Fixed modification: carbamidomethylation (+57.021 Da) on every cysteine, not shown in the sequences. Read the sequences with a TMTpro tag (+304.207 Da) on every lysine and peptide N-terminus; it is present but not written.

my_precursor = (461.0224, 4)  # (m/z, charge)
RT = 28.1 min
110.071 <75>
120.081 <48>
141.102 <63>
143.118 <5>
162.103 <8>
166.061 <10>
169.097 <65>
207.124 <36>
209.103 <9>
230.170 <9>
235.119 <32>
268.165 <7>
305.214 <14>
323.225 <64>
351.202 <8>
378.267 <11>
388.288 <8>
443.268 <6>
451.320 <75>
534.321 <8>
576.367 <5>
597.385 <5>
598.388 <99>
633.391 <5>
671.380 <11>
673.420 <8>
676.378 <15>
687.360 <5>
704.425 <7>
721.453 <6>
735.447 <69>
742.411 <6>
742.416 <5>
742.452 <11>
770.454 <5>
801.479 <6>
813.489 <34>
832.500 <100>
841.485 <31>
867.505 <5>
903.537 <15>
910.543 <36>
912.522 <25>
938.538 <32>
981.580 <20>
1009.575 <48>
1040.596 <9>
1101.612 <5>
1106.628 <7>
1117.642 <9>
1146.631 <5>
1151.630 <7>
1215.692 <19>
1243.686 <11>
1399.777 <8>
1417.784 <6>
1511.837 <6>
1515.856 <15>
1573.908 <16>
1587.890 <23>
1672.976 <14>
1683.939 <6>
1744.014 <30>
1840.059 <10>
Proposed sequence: PAVTQHAPHFK (confidence 99%)
Mods: only the fixed ones
Chemical formula: C73[13C]14H135N19[15N]4O20
Monoisotopic mass: 1840.0605 Da
Precursor error: +0.0 ppm
Explained intensity: 66%
Organism: Rattus norvegicus
Observed mass: 1840.060 Da
What each peak is:
451.320 y1
598.388 y2
735.447 y3
832.500 y4
903.537 y5
1040.596 y6
673.420 b4
801.479 b5
938.538 b6
1009.575 b7
1106.628 b8
1243.686 b9
1151.630 y7-17
676.378 y9-17(2+)
910.543 a6
981.580 a7
1215.692 a9
141.102 int AP-28
169.097 int AP
207.124 int PH-28
209.103 int HA
235.119 int PH
110.071 Imm-H
120.081 Imm-F
305.214 cleaved tag

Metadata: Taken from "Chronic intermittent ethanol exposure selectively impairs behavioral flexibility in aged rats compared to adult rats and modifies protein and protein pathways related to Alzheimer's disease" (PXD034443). The sample comes from Rattus norvegicus. Conditions of this sample: material: hippocampus; time: young adult (8 weeks old at start); tmt mix: ethanol gavage and water gavage rats; fraction: 13. The proteins underwent trypsin digestion. Spectrometer: Q Exactive HF.